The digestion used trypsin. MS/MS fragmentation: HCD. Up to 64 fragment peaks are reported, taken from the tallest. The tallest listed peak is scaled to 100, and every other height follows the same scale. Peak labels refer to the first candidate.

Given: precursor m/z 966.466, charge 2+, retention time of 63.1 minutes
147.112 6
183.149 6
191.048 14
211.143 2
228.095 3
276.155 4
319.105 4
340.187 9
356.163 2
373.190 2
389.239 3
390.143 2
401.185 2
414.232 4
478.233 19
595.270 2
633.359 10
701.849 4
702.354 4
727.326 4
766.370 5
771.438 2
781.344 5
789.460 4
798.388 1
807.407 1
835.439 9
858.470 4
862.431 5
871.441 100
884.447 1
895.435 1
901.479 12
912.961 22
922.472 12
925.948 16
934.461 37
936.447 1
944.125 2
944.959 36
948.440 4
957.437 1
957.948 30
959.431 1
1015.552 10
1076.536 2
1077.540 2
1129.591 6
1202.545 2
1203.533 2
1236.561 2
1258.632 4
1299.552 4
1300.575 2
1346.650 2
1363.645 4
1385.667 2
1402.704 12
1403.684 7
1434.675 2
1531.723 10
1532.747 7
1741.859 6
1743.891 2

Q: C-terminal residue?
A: Lysine (K).

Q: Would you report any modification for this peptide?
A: Yes, specifically carbamylation on the N-terminus and oxidation on M1.

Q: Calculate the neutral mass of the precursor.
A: Using (m/z − 1.00728) × 2, the mass is 1930.917 Da.

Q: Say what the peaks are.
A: y1 +K 147.112; y2 +E 276.155; y3 +L 389.239; y5 +PF 633.359; y6 +R 789.460; y8 +PE 1015.552; y9 +N 1129.591; y10 +E 1258.632; y12 +GS 1402.704; y12(2+) 701.849; y13 +E 1531.723; y13(2+) 766.370; y15 +PI 1741.859; y15(2+) 871.441; b1 +[+43.0058]-M[+15.9949] 191.048; b3 +PI 401.185; b11 1299.552; y6-H2O 771.438; y7-NH3 901.479; y12-NH3 1385.667; y15-H2O(2+) 862.431; a3 373.190; prec-CH4SO(2+) 934.461; prec-NH3(2+) 957.948; internal PI-CO 183.149; internal PI 211.143; internal PIE 340.187; y12(2+) 13C 702.354

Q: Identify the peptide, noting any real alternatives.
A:
* [+43.0058]-M[+15.9949]PIEGSENPERPFLEK (confidence 99%)